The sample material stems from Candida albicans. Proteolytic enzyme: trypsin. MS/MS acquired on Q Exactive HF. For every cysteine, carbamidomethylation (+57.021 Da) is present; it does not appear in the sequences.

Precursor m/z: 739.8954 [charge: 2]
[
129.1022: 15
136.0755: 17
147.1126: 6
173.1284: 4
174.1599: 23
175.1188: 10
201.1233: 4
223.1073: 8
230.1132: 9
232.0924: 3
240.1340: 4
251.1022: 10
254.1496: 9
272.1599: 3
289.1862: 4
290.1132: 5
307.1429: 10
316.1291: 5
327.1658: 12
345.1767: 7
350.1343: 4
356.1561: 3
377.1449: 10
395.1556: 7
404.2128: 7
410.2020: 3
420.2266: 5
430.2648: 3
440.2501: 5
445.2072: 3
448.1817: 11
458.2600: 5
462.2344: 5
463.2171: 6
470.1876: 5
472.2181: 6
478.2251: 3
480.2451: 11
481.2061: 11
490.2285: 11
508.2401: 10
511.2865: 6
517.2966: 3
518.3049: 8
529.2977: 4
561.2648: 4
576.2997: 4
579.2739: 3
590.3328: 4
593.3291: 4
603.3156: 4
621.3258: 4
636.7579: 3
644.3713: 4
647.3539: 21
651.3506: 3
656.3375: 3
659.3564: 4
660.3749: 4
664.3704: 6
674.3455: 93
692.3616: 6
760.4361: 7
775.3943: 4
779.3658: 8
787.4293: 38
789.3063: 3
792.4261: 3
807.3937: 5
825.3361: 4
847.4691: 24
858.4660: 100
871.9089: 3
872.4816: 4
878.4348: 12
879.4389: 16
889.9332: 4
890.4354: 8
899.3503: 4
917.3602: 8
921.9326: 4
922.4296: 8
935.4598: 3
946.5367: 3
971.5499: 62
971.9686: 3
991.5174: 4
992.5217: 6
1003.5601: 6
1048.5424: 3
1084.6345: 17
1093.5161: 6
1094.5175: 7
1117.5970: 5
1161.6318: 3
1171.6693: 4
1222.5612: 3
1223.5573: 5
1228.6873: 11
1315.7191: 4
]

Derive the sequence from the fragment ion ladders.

The precursor m/z of 739.8954 at charge 2+ translates to a neutral mass of 1477.776 Da.

y ions, from the C-terminus, starting at water plus a proton (19.018):
y1 175.1188: +156.1010 = R
y? 478.2251: +303.1063 = a stretch that the mass alone does not identify
y? 674.3455: +196.1204 = a gap that fits P + V (order open)
y? 787.4293: +113.0838 = L/I
y? 858.4660: +71.0367 = A
y? 971.5499: +113.0839 = L/I
y? 1084.6345: +113.0846 = L/I
y? 1171.6693: +87.0348 = S
y? 1228.6873: +57.0180 = G
y? 1315.7191: +87.0318 = S
From the last y ion to the intact peptide (MH+): 163.06 = Y

Start at 1.007 (a proton) and follow the b series from the N-terminus:
b2 251.1022: +250.0949 = a gap that fits S + Y (order open)
b4 395.1556: +144.0534 = a gap that fits G + S (order open)
b5 508.2401: +113.0845 = L/I
b6 621.3258: +113.0857 = L/I
b7 692.3616: +71.0358 = A

What the steps support is YSGSLLAL<gap 196.1204><gap 303.1063>R; they leave the rest open. Read L as L or I.

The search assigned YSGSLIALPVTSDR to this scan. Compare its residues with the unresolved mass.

The gap of 196.1204 is PV, calculated 196.121.
The gap of 303.1063 is TSD, calculated 303.107.
Total: 1477.778 Da calculated, 1477.776 Da from the precursor.

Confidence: 0.99
Peak assignments: 858.4660 is y8; 674.3455 is y6; 971.5499 is y9; 787.4293 is y7; 1084.6345 is y10; 136.0755 is imm Y; 490.2285 is b5-H2O; 1228.6873 is y12; 480.2451 is a5; 377.1449 is b4-H2O; 175.1188 is y1; 508.2401 is b5; 251.1022 is b2; 223.1073 is a2; 395.1556 is b4; 345.1767 is int SGSL; 664.3704 is a7; 692.3616 is b7; 290.1132 is b3-H2O; 621.3258 is b6; 593.3291 is a6; 201.1233 is int SL; 603.3156 is b6-H2O; 1171.6693 is y11; 173.1284 is int SL-CO; 1315.7191 is y13; 478.2251 is y4; 656.3375 is y6-H2O; 232.0924 is int SGS